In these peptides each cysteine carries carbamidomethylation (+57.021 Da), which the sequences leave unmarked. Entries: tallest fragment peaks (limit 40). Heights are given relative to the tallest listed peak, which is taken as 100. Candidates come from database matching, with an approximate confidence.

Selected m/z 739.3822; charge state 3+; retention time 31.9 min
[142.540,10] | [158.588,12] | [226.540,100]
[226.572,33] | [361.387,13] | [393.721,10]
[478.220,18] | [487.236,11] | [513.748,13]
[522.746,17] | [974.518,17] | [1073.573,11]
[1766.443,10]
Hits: {"EGVELHHGNAVVTSPNTVEVK": 0.90}
PTMs: none; Share of listed intensity explained: 35%; Backbone bonds with an ion: 5 of 20; Source protein: Glutathione reductase (FOMPIDRAFT_1037476, S8E5B9); Measured neutral mass: 2215.125 Da; Stretches of unproven order: E1-N9, T13-S14, P15-K21
Matched peaks: {"393.72": "y7^2", "974.52": "y9", "1073.57": "y10", "487.24": "b9^2", "522.75": "b10^2", "478.22": "b9-H2O^2", "513.75": "b10-H2O^2"}

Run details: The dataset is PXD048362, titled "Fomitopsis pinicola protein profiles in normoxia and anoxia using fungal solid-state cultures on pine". The sample was obtained from Fomitopsis pinicola. Digestion protease: trypsin. Note that the instrument was Orbitrap Exploris 480.